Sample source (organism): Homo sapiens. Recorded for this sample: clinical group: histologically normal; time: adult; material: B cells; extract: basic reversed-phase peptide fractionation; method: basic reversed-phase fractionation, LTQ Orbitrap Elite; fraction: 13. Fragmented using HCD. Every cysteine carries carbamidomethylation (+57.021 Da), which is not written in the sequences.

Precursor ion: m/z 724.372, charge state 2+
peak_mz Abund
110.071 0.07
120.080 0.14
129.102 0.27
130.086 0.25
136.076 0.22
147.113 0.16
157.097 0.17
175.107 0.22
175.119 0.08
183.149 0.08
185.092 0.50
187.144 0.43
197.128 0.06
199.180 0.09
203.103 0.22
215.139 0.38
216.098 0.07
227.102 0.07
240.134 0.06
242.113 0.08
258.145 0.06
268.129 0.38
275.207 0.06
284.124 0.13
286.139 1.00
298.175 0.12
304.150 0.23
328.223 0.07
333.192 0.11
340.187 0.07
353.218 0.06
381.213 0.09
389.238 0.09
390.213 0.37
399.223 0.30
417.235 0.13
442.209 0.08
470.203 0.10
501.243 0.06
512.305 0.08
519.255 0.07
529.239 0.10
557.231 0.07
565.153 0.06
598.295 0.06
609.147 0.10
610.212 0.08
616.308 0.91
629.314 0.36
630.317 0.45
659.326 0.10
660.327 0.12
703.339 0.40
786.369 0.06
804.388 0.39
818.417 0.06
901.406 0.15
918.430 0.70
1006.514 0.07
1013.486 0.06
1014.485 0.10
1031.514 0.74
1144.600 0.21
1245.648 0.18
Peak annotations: 286.139: b3-H2O+, 616.308: y5+, 1031.514: y9+, 918.430: y8+, 185.092: b2-H2O+, 187.144: int TL-CO, 703.339: y6+, 804.388: y7+, 215.139: int TL, 390.213: y3+, 399.223: b4-H2O+, 129.102: y1-H2O+, 130.086: y1-NH3+, 304.150: b3+, 203.103: b2+, 175.107: a2+, 1144.600: y10+, 1245.648: y11+, 147.113: y1+, 901.406: y8-NH3+, 417.235: b4+, 284.124: int PEG, 333.192: y2+, 470.203: int PEGW, 1014.485: y9-NH3+, 389.238: a4+, 512.305: b5-H2O+, 328.223: int TLL, 519.255: y4+, 227.102: int PE, 216.098: int NT, 598.295: y5-H2O+, 197.128: int TL-H2O, 501.243: y4-H2O+
Candidates, best first:
- TTTLLNTSPEGWK, probability 0.99
PTMs: none
Calculated mass: 1446.7355 Da
Protein: DNA-dependent protein kinase catalytic subunit (PRKDC, P78527)
Taxon: Homo sapiens
Observed mass: 1446.729 Da
Residues whose order the peaks leave open: none